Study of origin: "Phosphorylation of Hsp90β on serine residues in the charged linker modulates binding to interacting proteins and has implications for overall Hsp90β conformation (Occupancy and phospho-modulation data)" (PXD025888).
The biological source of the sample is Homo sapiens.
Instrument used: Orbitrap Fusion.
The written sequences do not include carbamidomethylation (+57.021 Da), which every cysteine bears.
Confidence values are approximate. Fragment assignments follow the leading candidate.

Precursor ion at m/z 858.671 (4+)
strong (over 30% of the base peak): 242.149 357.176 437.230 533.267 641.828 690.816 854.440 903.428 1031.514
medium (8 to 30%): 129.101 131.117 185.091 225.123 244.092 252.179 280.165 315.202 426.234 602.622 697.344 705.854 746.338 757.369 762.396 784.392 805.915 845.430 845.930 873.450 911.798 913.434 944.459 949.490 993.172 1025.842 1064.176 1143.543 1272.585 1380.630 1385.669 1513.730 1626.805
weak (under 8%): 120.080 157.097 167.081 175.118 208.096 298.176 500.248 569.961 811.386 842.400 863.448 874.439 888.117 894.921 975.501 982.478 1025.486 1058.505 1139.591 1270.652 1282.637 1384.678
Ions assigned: no ion series assigned
Proposed sequence: no reliable match
Observed mass: 3430.655 Da